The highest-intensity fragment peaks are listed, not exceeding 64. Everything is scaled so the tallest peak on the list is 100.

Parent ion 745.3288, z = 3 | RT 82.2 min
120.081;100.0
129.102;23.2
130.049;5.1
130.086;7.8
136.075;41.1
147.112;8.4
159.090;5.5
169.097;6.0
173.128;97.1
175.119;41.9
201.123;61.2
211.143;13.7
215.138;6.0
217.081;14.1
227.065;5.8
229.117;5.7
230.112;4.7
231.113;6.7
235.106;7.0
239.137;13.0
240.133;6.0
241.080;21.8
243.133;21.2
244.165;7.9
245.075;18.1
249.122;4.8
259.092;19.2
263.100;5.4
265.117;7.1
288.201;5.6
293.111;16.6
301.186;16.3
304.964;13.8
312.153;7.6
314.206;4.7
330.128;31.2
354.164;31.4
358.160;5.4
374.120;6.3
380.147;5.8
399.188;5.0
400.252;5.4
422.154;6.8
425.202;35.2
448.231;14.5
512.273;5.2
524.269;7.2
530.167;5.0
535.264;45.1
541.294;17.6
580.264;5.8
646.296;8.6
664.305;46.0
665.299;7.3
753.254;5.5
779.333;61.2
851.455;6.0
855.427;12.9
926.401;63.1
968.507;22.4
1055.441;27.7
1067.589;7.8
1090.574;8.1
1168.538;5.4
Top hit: SIISEYEEDLEFDESC(+57.02)LR, secure
Modifications: carbamidomethylation on C16 | Precursor error: -3.9 ppm | Share of listed intensity explained: 69% | Source protein: RPA-interacting protein (Rpain, Q9CWY9) | Location: 107-124 | Observed mass: 2232.965 Da | Residues the ladder does not order: S1-I2, S4-D9
Labelled peaks: 120.081 (immonium F); 136.075 (immonium Y); 173.128 (a2); 175.119 (y1); 201.123 (b2); 215.138 (internal-LE-CO); 217.081 (internal-SE); 227.065 (internal-ED-H2O); 229.117 (internal-DL); 235.106 (internal-FD-CO); 241.080 (internal-EE-H2O); 243.133 (internal-LE); 245.075 (internal-ED); 259.092 (internal-EE); 263.100 (internal-FD); 265.117 (internal-EY-CO); 288.201 (y2); 293.111 (internal-EY); 314.206 (b3); 358.160 (internal-EDL); 374.120 (internal-EED); 380.147 (internal-SEY); 422.154 (internal-EYE); 448.231 (y3); 512.273 (b5-H2O); 535.264 (y4); 646.296 (y5-H2O); 664.305 (y5); 779.333 (y6); 926.401 (y7); 1055.441 (y8); 1168.538 (y9)

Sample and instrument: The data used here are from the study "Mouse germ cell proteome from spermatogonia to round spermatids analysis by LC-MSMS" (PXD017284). Material from Mus musculus was analysed. Sample conditions: material: male germ cells; fraction: fraction 1. Protein digestion was performed with trypsin. The spectra come from Q Exactive HF, and fragmentation was by HCD.